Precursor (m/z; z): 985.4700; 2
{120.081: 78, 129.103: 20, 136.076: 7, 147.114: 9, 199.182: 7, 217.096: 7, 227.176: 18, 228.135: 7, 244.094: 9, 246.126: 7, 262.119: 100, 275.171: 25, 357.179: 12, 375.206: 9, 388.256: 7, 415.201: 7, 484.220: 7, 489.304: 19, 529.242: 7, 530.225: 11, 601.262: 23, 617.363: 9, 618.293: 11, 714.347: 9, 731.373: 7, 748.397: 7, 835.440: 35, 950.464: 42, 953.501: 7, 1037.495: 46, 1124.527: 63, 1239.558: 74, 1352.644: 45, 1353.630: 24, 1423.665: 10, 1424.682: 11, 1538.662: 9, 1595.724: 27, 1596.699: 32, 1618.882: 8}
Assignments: 120.081 imm. F, 129.103 y1-H2O, 147.114 y1, 228.135 NL internal, 244.094 GDA internal, 262.119 b2, 275.171 y2, 357.179 LGDA internal, 375.206 b3, 388.256 y3, 415.201 b4-NH3, 489.304 y4, 529.242 b5-H2O, 530.225 b5-NH3, 601.262 b6-NH3, 617.363 y5, 618.293 b6, 714.347 b7-NH3, 731.373 b7, 748.397 y6, 835.440 y7, 950.464 y8, 1037.495 y9, 1124.527 y10, 1239.558 y11, 1352.644 y12, 1423.665 y13, 1595.724 y15
Interpretation: FNLGDALDSSN(+0.98)SMQTIQK, probability 0.90
Modified residues: deamidation on N11
Molecular formula: C82H132N22O32S
Calculated monoisotopic mass: 1968.9099 Da
Precursor error: +7.9 ppm
Share of listed intensity explained: 83%
Cleavages seen: 15 of 17
From protein: Keratin, type I cytoskeletal 18 (KRT18, P05783)
Protein's organism: Homo sapiens
Measured neutral mass: 1968.925 Da

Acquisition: The sample comes from Homo sapiens. Sample conditions: strain: MCF7; material: cell line. The data were collected using HCD fragmentation.